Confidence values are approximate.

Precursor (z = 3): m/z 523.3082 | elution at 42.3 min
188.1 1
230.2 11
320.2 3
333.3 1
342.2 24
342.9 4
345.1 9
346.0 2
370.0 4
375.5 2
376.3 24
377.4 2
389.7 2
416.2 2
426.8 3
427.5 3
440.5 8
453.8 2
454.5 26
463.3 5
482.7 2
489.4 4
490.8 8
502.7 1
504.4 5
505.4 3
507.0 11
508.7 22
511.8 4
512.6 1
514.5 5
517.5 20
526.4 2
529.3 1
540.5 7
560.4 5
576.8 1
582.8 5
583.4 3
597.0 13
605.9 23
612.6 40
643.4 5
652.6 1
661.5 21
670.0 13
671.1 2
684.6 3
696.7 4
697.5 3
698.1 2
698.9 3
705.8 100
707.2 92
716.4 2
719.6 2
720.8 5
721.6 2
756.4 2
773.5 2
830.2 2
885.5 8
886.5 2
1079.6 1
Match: (+229.16)-DALNIETAIK(+229.16) and a sodium ion in place of a proton (+21.982 Da), position not fixed by the fragments
Confidence: 0.90
Identified fragments: [(345.1, "b1"), (376.3, "y1"), (377.4, "y1 13C"), (454.5, "b6(2+) or y6-H2O(2+)"), (463.3, "y6(2+)"), (489.4, "y2"), (517.5, "prec-H2O(3+)"), (540.5, "b8(2+)"), (560.4, "y3"), (597.0, "b9(2+)"), (612.6, "y9(2+)"), (643.4, "b4"), (661.5, "y4"), (1079.6, "b8")]

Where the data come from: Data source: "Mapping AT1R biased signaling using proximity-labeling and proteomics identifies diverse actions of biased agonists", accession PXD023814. The sample analysed here came from Homo sapiens. Conditions of this sample: material: cells (streptavidin-enriched proximity-labeled proteins); genotype: doxycycline-inducible AT1R-APEX overexpression; extract: biotin-streptavidin enrichment; method: TMT multiplexed labeling, Orbitrap. Proteins were subjected to digestion with trypsin. Precursors were fragmented using CID. Fragment masses are of low resolution, good to about 0.5 m/z.